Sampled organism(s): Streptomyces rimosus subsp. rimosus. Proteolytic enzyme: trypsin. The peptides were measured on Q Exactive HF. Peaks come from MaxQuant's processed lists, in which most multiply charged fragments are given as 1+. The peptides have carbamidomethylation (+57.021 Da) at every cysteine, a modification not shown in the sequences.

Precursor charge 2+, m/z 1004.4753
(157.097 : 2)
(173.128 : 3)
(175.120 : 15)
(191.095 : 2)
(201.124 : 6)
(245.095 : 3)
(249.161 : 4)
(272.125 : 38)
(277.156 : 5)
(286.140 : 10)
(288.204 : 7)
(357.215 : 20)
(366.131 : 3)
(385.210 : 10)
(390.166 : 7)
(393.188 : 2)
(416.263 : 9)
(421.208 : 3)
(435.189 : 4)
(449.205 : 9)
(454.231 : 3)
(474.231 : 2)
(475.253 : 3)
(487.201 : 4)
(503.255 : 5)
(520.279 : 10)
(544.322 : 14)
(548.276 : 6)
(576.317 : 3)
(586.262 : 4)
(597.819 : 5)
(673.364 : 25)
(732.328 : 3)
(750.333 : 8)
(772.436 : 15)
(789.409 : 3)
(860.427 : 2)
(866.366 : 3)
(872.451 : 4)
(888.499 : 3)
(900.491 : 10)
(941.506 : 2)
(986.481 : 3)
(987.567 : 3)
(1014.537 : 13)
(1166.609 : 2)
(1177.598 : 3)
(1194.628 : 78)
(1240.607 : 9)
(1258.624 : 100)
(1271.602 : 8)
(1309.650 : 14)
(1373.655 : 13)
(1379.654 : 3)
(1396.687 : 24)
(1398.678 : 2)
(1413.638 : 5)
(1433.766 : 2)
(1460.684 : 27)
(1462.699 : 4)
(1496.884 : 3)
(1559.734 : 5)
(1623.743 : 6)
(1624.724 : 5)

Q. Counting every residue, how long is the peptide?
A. Residue count: 17.

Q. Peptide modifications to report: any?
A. Yes, the peptide bears oxidation on M9.

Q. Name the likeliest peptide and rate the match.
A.
- VGDLYSDPM[Oxidation]NQVEQQLR [99%]

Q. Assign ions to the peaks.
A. 157.10 = b2 | 175.12 = y1 | 245.10 = int PM[Oxidation] | 249.16 = int LY-CO | 272.13 = b3 | 277.16 = int LY | 286.14 = int GDL | 288.20 = y2 | 357.22 = a4 | 366.13 = int YSD | 385.21 = b4 | 416.26 = y3 | 449.21 = int GDLY | 487.20 = int PM[Oxidation]NQ | 520.28 = a5 | 544.32 = y4 | 548.28 = b5 | 673.36 = y5 | 732.33 = b7-H2O | 750.33 = b7 | 772.44 = y6 | 900.49 = y7 | 1014.54 = y8 | 1194.63 = y10-CH4SO | 1240.61 = y10-H2O | 1258.62 = y10 | 1271.60 = b12-CH4SO | 1309.65 = y11-CH4SO | 1373.66 = y11 | 1396.69 = y12-CH4SO | 1460.68 = y12 | 1623.74 = y13